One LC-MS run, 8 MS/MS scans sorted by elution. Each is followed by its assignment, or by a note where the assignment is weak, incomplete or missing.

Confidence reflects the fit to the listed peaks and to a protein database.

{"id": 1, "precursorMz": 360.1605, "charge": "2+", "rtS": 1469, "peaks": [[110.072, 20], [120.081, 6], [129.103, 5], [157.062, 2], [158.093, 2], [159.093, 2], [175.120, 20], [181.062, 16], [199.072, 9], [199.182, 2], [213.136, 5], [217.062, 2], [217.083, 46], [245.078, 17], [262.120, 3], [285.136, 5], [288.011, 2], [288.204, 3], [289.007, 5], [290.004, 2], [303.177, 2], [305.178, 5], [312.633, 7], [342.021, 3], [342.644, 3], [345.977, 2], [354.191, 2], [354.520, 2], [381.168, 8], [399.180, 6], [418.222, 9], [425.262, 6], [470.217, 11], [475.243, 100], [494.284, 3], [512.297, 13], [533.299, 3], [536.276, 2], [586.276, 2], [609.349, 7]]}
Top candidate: DEGGWR
Est. probability: 30%
Runners-up: none of these (confidence 70%)
Fragment assignments: 475.243 (y4), 217.083 (a2), 175.120 (y1), 245.078 (b2), 418.222 (y3), 158.093 (y1-NH3), 159.093 (Imm-W), 586.276 (y5-H2O)

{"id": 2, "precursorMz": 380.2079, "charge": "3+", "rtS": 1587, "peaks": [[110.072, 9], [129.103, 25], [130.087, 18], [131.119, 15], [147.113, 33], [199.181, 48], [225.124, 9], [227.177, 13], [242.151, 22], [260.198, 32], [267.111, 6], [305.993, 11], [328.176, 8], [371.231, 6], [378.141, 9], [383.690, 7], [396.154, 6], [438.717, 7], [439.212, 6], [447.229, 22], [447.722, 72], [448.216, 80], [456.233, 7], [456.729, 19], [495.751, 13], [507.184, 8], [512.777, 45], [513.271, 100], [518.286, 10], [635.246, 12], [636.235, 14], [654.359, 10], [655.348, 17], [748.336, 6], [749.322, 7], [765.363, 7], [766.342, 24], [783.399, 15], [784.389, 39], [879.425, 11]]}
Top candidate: ILQEHEQ[Deamidated]IK
Est. probability: 90%
Fragment assignments: 513.271 (y8(2+)), 448.216 (y7-NH3(2+)), 447.722 (y7-H2O(2+)), 199.181 (a2), 784.389 (y6), 147.113 (y1), 260.198 (y2), 129.103 (y1-H2O), 242.151 (LQ internal), 456.729 (y7(2+)), 130.087 (y1-NH3), 655.348 (y5), 227.177 (b2), 879.425 (b7), 518.286 (y4), 378.141 (EHE-H2O internal), 110.072 (Imm-H), 328.176 (y5(2+)), 383.690 (y6-H2O(2+)), 396.154 (EHE internal), 371.231 (y3-H2O), 267.111 (EH internal)

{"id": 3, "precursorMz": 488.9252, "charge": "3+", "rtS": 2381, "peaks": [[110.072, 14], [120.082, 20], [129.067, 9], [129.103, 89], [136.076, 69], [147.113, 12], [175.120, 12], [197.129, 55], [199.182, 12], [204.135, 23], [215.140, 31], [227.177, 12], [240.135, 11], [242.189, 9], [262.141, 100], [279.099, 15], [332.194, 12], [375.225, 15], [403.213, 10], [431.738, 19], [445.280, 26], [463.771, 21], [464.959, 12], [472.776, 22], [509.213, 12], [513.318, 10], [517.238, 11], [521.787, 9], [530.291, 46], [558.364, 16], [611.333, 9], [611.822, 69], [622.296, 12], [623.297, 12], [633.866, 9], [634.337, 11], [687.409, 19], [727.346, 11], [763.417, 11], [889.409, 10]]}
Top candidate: EIYN[Deamidated]EKELLQGK
Est. probability: 99%
Fragment assignments: 129.103 (y1-H2O), 611.822 (y10(2+)), 136.076 (Imm-Y), 530.291 (y9(2+)), 215.140 (a2), 445.280 (y4), 204.135 (y2), 472.776 (y8(2+)), 463.771 (y8-H2O(2+)), 687.409 (y6), 558.364 (y5), 279.099 (YN[Deamidated] internal), 199.182 (LL-CO internal), 227.177 (LL internal), 332.194 (y3), 147.113 (y1), 889.409 (b7-H2O)

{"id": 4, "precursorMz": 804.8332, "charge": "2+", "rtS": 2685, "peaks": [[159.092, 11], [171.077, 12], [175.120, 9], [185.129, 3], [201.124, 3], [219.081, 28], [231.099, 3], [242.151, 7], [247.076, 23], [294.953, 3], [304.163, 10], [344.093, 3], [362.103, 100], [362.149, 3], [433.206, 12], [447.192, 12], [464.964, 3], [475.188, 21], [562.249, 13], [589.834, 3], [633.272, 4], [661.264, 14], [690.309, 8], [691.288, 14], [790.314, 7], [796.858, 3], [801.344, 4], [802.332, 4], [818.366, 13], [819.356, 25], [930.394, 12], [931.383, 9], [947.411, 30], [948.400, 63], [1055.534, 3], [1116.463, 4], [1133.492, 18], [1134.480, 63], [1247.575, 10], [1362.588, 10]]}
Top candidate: DMDLWEQQ[Deamidated]EEER
Est. probability: 70%
Runners-up: DMDLWEQ[Deamidated]QEEER (confidence 30%)
Localization is not certain.
Fragment assignments for the first candidate: 362.103 (b3), 1134.480 (y8), 948.400 (y7), 219.081 (a2), 819.356 (y6), 247.076 (b2), 475.188 (b4), 661.264 (b5), 691.288 (y5), 562.249 (y4), 447.192 (a4), 930.394 (y7-H2O), 433.206 (y3), 159.092 (Imm-W), 304.163 (y2), 1362.588 (y10), 175.120 (y1), 790.314 (b6), 802.332 (y6-NH3), 801.344 (y6-H2O), 633.272 (a5), 1116.463 (y8-H2O), 344.093 (b3-H2O)

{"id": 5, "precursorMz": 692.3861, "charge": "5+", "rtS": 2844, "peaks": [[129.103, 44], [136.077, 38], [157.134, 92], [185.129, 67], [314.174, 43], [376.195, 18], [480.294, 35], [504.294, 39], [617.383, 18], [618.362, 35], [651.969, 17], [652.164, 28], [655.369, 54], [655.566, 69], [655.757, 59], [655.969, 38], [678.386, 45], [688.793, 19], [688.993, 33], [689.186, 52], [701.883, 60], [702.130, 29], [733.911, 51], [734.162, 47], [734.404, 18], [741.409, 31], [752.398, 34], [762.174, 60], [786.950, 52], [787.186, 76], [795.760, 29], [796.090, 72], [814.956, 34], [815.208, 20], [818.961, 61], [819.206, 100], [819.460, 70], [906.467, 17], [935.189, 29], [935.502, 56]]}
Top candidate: ALEVIKPAHILQEKEEQHQLAVTAYLKNSR with an M+1 precursor
Est. probability: 55%
Runners-up: ALEVIKPAHILQ[Deamidated]EKEEQHQLAVTAYLKNSR (confidence 25%); none of these (confidence 20%)
The extra dalton could be deamidation or an isotope peak.
Fragment assignments for the first candidate: 157.134 (a2), 796.090 (y20(3+)+i), 655.566 (y28(5+)+i), 185.129 (b2), 935.502 (y8-NH3), 655.369 (y28(5+)), 314.174 (b3), 504.294 (y4), 136.077 (Imm-Y), 480.294 (b9(2+)), 618.362 (y11(2+)), 814.956 (y14(2+)), 688.993 (precursor-NH3(5+)+i), 741.409 (b19(3+)), 795.760 (y20(3+)), 935.189 (y24(3+)), 688.793 (precursor-NH3(5+)), 376.195 (y3), 617.383 (y5)

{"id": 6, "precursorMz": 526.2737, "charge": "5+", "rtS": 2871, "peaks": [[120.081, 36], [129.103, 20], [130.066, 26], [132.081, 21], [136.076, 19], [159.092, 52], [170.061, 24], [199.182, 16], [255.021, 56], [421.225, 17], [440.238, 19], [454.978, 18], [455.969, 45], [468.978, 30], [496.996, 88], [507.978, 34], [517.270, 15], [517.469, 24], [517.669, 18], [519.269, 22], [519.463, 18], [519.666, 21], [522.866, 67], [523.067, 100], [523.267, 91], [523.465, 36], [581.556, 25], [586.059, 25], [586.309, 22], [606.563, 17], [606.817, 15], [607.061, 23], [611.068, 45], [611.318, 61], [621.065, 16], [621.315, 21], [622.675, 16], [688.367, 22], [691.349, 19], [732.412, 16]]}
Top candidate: WTETYVRWSPKGTYLATFHQR
Est. probability: 60%
Runners-up: none of these (confidence 40%)
Fragment assignments: 523.067 (precursor-NH3(5+)+i), 523.267 (precursor-NH3(5+)+2i), 522.866 (precursor-NH3(5+)), 159.092 (Imm-W), 523.465 (precursor-NH3(5+)+3i), 120.081 (Imm-F), 440.238 (y3), 136.076 (Imm-Y)

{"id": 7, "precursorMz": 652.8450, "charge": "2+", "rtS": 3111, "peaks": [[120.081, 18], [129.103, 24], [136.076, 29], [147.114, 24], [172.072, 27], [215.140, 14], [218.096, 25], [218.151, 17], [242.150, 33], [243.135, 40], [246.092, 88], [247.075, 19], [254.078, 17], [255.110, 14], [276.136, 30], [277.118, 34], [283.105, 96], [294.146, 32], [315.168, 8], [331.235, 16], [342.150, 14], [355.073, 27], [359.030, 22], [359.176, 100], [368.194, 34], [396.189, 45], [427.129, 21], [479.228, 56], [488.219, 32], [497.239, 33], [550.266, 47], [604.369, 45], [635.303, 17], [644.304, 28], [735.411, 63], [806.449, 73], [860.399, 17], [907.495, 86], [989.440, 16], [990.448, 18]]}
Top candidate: [Acetyl]-NQLTAMSSVLAK
Est. probability: 90%
Fragment assignments: 907.495 (y9), 806.449 (y8), 735.411 (y7), 604.369 (y6), 129.103 (y1-H2O), 147.114 (y1), 218.151 (y2), 331.235 (y3)

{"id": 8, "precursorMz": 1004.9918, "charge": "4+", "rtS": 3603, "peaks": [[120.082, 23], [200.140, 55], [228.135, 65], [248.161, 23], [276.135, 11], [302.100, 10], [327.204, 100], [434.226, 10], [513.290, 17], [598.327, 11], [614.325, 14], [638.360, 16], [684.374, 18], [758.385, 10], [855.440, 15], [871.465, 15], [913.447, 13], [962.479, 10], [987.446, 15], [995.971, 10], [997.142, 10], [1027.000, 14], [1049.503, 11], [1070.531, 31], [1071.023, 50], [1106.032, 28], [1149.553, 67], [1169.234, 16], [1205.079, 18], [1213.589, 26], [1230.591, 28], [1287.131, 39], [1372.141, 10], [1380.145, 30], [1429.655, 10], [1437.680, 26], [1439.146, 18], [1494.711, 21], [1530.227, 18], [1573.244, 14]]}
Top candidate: NLVWTSGISALDGEFQSASEVDFYIDKDMIHIADTK with an M+1 precursor
Est. probability: 90%
Fragment assignments: 327.204 (b3), 1149.553 (y20(2+)), 228.135 (b2), 200.140 (a2), 1071.023 (y18(2+)+i), 1287.131 (y22(2+)), 1070.531 (y18(2+)), 1380.145 (y24(2+)), 1230.591 (y33(3+)), 1106.032 (y19(2+)), 1213.589 (y21(2+)), 1437.680 (y25(2+)), 248.161 (y2), 120.082 (Imm-F), 684.374 (y6), 1205.079 (y21-NH3(2+)), 513.290 (b4), 855.440 (y14(2+)), 871.465 (b8), 1573.244 (y28(2+)), 1027.000 (y17(2+)), 614.325 (b5), 276.135 (FQ internal), 302.100 (DGE internal), 962.479 (y16(2+)), 758.385 (b7), 434.226 (y4)

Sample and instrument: Sample origin: Homo sapiens. Peptides were generated by digestion with trypsin. Spectra were acquired by HCD fragmentation.